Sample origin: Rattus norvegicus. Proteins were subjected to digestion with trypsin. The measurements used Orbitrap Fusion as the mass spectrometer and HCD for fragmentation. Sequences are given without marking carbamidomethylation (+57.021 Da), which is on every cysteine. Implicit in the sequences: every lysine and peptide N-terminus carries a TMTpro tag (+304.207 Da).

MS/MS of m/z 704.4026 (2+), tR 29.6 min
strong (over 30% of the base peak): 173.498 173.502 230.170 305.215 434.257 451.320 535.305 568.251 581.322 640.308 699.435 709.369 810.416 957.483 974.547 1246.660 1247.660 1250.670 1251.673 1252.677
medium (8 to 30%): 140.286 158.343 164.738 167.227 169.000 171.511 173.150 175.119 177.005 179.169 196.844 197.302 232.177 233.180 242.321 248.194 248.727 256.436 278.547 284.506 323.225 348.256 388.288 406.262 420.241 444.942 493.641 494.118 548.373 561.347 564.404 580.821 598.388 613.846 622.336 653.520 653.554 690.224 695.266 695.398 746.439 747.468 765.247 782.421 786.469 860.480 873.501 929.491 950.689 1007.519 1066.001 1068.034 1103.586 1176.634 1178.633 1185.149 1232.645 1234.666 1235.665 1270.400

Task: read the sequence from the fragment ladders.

With a charge of 2+, the precursor at m/z 704.4026 amounts to 1406.791 Da as a neutral molecule.

y ladder from the C-terminus, baseline water + proton = 19.018:
y1 451.320: +432.302 = K(+304.21)
y2 598.388: +147.068 = F
y3 699.435: +101.047 = T
y4 786.469: +87.034 = S
y5 873.501: +87.032 = S
y6 974.547: +101.046 = T
Final y -> MH+: 433.25 = E with the terminal +304.21

b ions read from the N-terminal end; the starting point is a proton (1.007):
b1 434.257: +433.250 = E with the terminal +304.21
b2 535.305: +101.048 = T
b3 622.336: +87.031 = S
b4 709.369: +87.033 = S
b5 810.416: +101.047 = T
b6 957.483: +147.067 = F
Step from the last b ion to MH+ less water: 432.30 = K(+304.21)

ETSSTFK matches; calculated mass 1406.790 Da.

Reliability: 99%
Fragment annotation: {"whole tag": 305.215, "a1": 406.262, "b1": 434.257, "y1": 451.320, "b2": 535.305, "y2": 598.388, "b3": 622.336, "precursor-H2O++": 695.398, "y3": 699.435, "b4": 709.369, "a5": 782.421, "y4": 786.469, "b5": 810.416, "y5": 873.501, "a6": 929.491, "b6": 957.483, "y6": 974.547}